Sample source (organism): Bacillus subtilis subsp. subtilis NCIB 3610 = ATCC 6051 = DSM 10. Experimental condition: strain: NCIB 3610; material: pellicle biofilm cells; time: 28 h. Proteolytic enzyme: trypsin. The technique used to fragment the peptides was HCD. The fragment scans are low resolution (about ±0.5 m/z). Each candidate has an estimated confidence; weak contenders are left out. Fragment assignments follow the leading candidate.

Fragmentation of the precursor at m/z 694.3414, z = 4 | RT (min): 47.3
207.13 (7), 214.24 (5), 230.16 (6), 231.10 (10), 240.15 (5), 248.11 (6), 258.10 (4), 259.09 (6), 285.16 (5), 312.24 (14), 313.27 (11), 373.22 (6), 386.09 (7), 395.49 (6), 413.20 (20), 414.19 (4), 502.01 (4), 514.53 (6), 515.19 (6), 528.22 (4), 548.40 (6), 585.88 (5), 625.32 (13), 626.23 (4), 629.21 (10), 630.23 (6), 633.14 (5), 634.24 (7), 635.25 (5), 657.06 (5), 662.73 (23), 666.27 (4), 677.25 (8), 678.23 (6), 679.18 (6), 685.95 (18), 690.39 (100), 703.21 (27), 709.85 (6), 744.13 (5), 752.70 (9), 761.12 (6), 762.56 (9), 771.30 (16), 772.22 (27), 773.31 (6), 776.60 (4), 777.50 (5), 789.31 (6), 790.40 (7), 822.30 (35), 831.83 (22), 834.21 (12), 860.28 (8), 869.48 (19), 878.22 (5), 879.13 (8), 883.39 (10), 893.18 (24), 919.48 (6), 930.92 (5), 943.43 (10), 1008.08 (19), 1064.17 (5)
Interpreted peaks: 312.24 -> y2 +HR; 413.20 -> y3 +T; 528.22 -> y4 +D; 625.32 -> y5 +P; 772.22 -> y6 +F; 703.21 -> y11²⁺; 771.30 -> y12²⁺ +H; 822.30 -> y13²⁺ +T; 943.43 -> y15²⁺ +EL; 1064.17 -> y17²⁺ +LE; 752.70 -> y18³⁺ +K; 685.95 -> b11²⁺; 762.56 -> y12-H2O²⁺; 258.10 -> b2-H2O; 259.09 -> b2-NH3; 373.22 -> b3-H2O; 248.11 -> a2; 629.21 -> y15³⁺ or y10²⁺; 869.48 -> y7-H2O or y14-H2O²⁺; 414.19 -> y3+i; 626.23 -> y5+i; 773.31 -> y6+i
Assignment: QFDEKLEELTHFVRDDFPDTHR
Estimated confidence: fairly high, 90%
Also possible: -
Calculated monoisotopic mass: 2773.3096 Da | Matched intensity: 39% | Protein: N-acetyl-S-alkylcysteine monooxygenase (cmoO, O34846) | Residues: 130-151 | Taxon: Bacillus subtilis | Neutral mass: 2773.336 Da